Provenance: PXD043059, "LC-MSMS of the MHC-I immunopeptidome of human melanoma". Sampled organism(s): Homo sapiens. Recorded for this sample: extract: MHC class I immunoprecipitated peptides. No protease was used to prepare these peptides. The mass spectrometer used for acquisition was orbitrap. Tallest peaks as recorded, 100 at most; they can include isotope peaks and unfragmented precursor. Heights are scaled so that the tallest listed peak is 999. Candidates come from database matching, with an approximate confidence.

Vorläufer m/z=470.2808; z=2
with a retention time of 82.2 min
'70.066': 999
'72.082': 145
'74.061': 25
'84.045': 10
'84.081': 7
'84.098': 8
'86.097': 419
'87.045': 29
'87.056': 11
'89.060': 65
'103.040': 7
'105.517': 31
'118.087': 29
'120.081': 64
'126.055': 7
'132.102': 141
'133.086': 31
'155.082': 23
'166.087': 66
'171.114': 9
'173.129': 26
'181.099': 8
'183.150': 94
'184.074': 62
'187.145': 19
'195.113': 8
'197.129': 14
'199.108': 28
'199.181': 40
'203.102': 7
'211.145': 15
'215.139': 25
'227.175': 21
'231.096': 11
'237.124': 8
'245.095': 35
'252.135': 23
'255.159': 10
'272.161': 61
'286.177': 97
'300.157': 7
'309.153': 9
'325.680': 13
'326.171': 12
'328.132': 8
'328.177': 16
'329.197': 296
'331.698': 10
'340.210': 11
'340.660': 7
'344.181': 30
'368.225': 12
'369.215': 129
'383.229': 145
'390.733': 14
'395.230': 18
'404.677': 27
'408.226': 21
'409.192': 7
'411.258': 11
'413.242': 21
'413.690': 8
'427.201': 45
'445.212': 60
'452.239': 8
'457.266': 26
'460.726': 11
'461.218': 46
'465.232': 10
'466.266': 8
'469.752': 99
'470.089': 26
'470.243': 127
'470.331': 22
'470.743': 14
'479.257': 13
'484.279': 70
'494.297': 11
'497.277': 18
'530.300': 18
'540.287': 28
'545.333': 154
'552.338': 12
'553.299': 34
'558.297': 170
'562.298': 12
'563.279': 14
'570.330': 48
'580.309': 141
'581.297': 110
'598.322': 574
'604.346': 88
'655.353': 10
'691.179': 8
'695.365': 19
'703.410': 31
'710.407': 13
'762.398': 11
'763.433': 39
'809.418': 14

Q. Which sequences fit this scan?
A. TPTIANPIL, 0.99

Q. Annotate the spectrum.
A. 70.066 [imm P] | 74.061 [a1] | 86.097 [imm L/I] | 87.056 [imm N] | 132.102 [y1] | 171.114 [a2] | 181.099 [b2-H2O] | 183.150 [int PI-CO] | 187.145 [int TI-CO] | 197.129 [int TI-H2O] | 199.108 [b2] | 211.145 [int PI] | 215.139 [int TI] | 227.175 [y2-H2O] | 272.161 [a3] | 286.177 [int TIA] | 300.157 [b3] | 383.229 [int PTIA] | 395.230 [b4-H2O] | 413.242 [b4] | 466.266 [b5-H2O] | 484.279 [b5] | 497.277 [int PTIAN] | 570.330 [a6] | 580.309 [b6-H2O] | 581.297 [b6-NH3] | 598.322 [b6]

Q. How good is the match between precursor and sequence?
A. Referenced to the computed m/z of 470.2791, the error is +3.6 ppm.